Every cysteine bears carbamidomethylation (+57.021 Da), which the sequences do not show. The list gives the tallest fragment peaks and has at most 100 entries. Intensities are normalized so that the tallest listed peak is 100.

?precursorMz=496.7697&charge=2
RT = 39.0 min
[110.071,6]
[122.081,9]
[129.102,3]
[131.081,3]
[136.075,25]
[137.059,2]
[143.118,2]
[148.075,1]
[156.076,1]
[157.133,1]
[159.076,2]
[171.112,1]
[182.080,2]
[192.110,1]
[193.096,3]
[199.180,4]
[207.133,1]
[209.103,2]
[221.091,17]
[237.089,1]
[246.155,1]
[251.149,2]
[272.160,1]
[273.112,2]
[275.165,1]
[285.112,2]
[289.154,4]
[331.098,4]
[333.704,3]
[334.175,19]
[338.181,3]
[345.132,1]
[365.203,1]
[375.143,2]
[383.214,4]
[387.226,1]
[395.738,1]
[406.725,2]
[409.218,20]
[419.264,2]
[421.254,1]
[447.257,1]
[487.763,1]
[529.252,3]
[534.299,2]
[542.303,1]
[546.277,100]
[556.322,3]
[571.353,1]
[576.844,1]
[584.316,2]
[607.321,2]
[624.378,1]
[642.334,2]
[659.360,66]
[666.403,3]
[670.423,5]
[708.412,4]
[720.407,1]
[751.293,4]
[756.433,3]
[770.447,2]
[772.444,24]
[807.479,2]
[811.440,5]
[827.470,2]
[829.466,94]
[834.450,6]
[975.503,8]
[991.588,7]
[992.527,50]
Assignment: YGLIHARY
Confidence: 99%
Not ruled out: none
Elemental formula: C47H69N13O11; Theoretical neutral mass: 991.5240 Da; Precursor mass error: +0.9 ppm; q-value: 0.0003; Protein: Casein kinase II subunit beta (CSNK2B, P67870); Stretches of unproven order: none
Peak labels:
- y4, 546.277
- y7, 829.466
- y5, 659.360
- parent, 992.527
- Y immonium, 136.075
- y6, 772.444
- y3, 409.218
- b3, 334.175
- b2, 221.091
- H immonium, 110.071
- a2, 193.096
- y2, 338.181
- a5, 556.322
- y4-NH3, 529.252
- a4, 419.264
- IH internal, 251.149
- GL-CO internal, 143.118
- b5, 584.316
- y7-NH3++, 406.725
- y5-NH3, 642.334
- HA internal, 209.103
- y1, 182.080
- GLIH internal, 421.254
- b4, 447.257
- parent-H2O++, 487.763
- HAR internal, 365.203
- GL internal, 171.112

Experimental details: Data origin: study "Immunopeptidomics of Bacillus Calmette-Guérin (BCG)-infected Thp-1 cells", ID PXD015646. Experimental condition: organism: Homo sapiens infected with Mycobacterium bovis BCG; strain: THP-1; material: macrophage-like cells (PMA-differentiated); treatment: infection with BCG-GFP; extract: HLA class I-bound peptides (W6/32 immunoprecipitation); fraction: pooled odd HPLC fractions. No enzymatic digestion preceded the measurement of these peptides. The instrument in this experiment was Orbitrap Fusion Lumos.